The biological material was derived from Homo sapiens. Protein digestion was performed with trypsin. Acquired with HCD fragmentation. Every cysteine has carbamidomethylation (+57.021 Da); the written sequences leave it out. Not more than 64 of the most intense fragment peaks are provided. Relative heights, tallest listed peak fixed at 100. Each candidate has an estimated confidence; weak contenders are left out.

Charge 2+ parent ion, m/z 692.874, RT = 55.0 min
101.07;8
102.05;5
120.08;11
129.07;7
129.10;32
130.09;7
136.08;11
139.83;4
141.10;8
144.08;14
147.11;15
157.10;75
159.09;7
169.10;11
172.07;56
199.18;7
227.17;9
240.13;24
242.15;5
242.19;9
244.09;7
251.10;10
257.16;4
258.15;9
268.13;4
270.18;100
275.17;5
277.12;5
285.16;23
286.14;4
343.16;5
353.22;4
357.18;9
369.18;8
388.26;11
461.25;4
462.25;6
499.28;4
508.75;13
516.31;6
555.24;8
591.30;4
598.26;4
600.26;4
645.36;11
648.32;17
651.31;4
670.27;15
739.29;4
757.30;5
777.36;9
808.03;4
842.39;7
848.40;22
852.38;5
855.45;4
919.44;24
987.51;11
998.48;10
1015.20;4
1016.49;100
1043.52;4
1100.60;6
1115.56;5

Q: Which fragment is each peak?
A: y1 +K at 147.11, y4 +DSL at 462.25, y5 +E at 591.30, y6 +G at 648.32, y7 +E at 777.36, y8 +A at 848.40, y9 +A at 919.44, y10 +P at 1016.49, y10^2 at 508.75, y11 +V at 1115.56, b1 +[Carbamyl]-L at 157.10, b2 +L at 270.18, y1-NH3 at 130.09, y10-H2O at 998.48, a1 at 129.10, a2 at 242.19, int(PA-CO) at 141.10, int(PA) at 169.10, int(PAA) at 240.13, int(PAAE) at 369.18, int(PAAEGE) at 555.24, imm E at 102.05

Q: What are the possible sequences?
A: [Carbamyl]-LLVPAAEGEDSLK
Conf.: 99%
Lower-ranked matches: none